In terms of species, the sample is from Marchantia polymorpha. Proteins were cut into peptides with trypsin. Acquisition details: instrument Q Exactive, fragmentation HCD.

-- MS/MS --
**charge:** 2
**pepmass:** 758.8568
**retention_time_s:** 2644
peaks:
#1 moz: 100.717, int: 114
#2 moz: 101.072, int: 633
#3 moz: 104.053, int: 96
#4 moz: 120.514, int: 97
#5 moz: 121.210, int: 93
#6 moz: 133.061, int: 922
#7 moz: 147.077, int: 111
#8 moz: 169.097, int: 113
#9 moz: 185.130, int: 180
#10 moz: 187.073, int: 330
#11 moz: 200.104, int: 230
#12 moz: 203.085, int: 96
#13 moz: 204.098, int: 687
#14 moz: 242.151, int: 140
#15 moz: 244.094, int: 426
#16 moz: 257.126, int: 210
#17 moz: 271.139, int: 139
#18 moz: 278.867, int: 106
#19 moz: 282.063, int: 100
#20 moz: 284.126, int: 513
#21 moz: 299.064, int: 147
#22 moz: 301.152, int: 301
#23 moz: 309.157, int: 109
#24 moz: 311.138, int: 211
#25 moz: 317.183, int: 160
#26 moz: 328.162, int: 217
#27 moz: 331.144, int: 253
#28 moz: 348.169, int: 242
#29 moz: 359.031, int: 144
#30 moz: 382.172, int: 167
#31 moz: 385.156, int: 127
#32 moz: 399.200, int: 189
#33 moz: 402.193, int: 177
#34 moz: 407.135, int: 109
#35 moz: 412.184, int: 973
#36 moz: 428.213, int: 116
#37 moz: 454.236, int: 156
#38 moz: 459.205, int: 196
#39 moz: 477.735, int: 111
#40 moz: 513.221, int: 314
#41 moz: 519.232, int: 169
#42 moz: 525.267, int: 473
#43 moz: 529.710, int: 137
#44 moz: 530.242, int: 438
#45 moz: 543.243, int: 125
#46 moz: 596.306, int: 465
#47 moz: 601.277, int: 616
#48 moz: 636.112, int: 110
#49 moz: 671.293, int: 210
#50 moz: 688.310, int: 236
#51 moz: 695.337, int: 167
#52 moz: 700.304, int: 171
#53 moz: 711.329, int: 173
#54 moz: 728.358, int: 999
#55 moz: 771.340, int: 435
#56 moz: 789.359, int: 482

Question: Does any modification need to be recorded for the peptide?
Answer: None.

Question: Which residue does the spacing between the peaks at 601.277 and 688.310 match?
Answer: Gap 87.033: serine (S), residue mass 87.032.

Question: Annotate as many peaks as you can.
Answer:
133.061,y1
204.098,y2
317.183,y3
728.358,y7
203.085,b2
331.144,b3
459.205,b4
530.242,b5
601.277,b6
688.310,b7
789.359,b8
187.073,y2-NH3
428.213,y4-NH3
543.243,y5-NH3
711.329,y7-NH3
771.340,b8-H2O
169.097,PA internal
185.130,LA internal
200.104,AQ internal
242.151,QL internal
244.094,DQ internal
257.126,QQ internal
271.139,QAA internal
284.126,PAD internal
328.162,AQQ internal
399.200,AQQA internal
412.184,PADQ internal
525.267,PADQL internal
596.306,PADQLA internal
101.072,imm Q
104.053,imm M

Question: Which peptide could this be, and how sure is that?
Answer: MAQQAASTPADQLAN
Assignment confidence: 0.99

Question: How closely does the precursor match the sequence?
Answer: Error +0.2 ppm vs. calculated m/z 758.8567.